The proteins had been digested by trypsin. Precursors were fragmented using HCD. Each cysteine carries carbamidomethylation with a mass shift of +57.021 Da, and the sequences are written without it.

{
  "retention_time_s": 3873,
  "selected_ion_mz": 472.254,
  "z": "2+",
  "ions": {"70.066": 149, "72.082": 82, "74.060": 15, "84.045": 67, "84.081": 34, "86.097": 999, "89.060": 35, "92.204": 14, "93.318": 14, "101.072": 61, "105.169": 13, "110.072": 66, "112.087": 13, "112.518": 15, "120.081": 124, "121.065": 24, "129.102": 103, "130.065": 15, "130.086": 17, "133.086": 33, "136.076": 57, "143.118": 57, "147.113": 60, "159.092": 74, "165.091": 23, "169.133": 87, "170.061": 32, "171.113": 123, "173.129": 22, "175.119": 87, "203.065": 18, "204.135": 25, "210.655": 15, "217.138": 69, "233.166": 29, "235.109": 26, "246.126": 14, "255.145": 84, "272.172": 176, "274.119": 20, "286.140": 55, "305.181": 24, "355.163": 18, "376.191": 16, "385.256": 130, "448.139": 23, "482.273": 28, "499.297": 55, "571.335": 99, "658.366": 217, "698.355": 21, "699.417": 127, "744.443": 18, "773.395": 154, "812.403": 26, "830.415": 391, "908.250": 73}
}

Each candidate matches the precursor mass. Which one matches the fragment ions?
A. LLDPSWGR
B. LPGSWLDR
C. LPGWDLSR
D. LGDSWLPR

Choose D, LGDSWLPR. Matched b and y fragment ions: 2 for A, 2 for B, 2 for C and 9 for D.

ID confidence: 99%
Fragment annotation: 70.066 is imm(P), 86.097 is imm(L/I), 112.087 is imm(R-NH3), 143.118 is a(2), 159.092 is imm(W), 171.113 is b(2), 175.119 is y(1), 203.065 is int. DS, 246.126 is int. SW-CO, 255.145 is y(2)-NH3, 272.172 is y(2), 274.119 is int. SW, 286.140 is b(3), 355.163 is b(4)-H2O, 385.256 is y(3), 571.335 is y(4), 658.366 is y(5), 773.395 is y(6), 812.403 is y(7)-H2O, 830.415 is y(7)